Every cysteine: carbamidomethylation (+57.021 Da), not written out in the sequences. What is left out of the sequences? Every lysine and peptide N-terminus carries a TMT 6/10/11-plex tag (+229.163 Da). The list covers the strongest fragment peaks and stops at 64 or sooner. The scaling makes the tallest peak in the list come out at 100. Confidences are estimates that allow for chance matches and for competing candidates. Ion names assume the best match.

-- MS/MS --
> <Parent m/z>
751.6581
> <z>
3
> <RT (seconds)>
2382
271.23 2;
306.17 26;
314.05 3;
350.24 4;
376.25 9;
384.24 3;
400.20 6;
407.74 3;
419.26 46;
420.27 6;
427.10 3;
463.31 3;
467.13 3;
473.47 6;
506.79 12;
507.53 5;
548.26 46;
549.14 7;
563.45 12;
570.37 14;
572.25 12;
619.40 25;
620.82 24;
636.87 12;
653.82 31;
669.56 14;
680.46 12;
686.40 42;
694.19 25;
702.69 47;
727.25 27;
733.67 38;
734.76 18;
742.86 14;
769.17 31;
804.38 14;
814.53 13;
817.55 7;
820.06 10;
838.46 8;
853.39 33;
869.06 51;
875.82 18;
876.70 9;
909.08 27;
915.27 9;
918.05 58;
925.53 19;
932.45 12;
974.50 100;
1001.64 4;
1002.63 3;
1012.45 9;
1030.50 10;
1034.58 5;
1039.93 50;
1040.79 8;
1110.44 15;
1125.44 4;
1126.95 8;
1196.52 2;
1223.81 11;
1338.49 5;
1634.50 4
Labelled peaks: y2+ +MR (306.17), y3+ +L (419.26), y4+ +E (548.26), y5+ +A (619.40), y7+ +S[Phospho]E (915.27), y8+ +D (1030.50), y9++ +L (572.25), y10++ +E (636.87), b2+ +GI (400.20), b4+ +GL (570.37), b6+ +DE (814.53), b6++ (407.74), b8+ +S[Phospho]E (1110.44), b10+ +LD (1338.49), b12+ +S[Phospho]E (1634.50), b13++ +A (853.39), b14++ +E (918.05), b15++ +L (974.50), b16++ +M (1039.93), y8-H3PO4+ (932.45), y9-H2O+ (1125.44), b10-H3PO4++ (620.82), b12-H3PO4++ (769.17), b13-H3PO4++ (804.38), b14-H3PO4++ (869.06), b14-H2O++ (909.08), b15-H3PO4++ (925.53), b8-H3PO4++ or y8-H2O++ (506.79), b9-H3PO4++ or y9-H2O++ (563.45), b8-H3PO4+ or y8-H2O+ (1012.45), y3+ isotope (420.27), y4+ isotope (549.14)
Top hit: GIGLDES[Phospho]ELDS[Phospho]EAELMR [0.99]
Formula: C84[13C]4H148N21[15N]O40P2S; Precursor mass error: +0.0 ppm; Explained intensity: 64%; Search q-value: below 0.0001; Source protein: Trimethylguanosine synthase (TGS1, Q96RS0); Species: Homo sapiens; Precursor neutral mass: 2251.952 Da; Residues whose order the peaks leave open: G1-I2, G3-L4, D5-E6, S11-E12

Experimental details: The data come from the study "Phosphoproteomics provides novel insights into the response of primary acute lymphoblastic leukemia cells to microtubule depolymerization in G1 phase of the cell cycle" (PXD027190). The specimen is from Homo sapiens. The digesting enzyme was trypsin. Instrument used: Orbitrap Fusion Lumos. Fragment masses are of low resolution, good to about 0.5 m/z.